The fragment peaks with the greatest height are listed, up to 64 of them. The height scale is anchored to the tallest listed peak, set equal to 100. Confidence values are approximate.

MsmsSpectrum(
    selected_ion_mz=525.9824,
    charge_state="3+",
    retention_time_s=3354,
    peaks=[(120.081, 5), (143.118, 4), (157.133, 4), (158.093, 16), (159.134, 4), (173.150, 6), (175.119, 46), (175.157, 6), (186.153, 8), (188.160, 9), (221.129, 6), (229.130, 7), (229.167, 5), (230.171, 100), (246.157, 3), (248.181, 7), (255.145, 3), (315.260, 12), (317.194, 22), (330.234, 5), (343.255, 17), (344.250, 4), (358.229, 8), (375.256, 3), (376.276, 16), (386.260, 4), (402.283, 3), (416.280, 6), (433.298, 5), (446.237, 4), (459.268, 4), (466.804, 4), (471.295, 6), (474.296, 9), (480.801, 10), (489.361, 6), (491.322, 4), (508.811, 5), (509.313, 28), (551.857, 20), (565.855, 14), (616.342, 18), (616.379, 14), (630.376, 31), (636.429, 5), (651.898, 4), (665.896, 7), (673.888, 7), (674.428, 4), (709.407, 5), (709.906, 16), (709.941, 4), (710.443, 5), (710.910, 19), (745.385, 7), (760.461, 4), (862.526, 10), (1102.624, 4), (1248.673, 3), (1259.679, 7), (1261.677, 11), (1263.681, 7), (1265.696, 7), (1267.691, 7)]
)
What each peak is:
175.119 → y1
246.157 → y2
317.194 → y3
446.237 → y4
616.342 → y6
745.385 → y7
343.255 → b1
474.296 → b2
416.280 → b3²⁺
480.801 → b4²⁺
509.313 → b5²⁺
565.855 → b6²⁺
630.376 → b7²⁺
665.896 → b8²⁺
158.093 → y1-NH3
229.130 → y2-NH3
315.260 → a1
230.171 → tag ion
Suggested sequence: (tmt)-LMK(tmt)EGLEAAR, 99%
Molecular formula: C63[13C]8H124N16[15N]2O19S | Calculated mass: 1574.9220 Da | Mass error: +2.1 ppm | Matched intensity: 54% | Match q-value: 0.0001 | Species: Mus musculus | Observed mass: 1574.925 Da | Order taken from the database: none

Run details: This sample is of Mus musculus origin. Sample conditions: material: liver. Peptides were generated by digestion with trypsin. What were the spectra measured on? Q Exactive HF.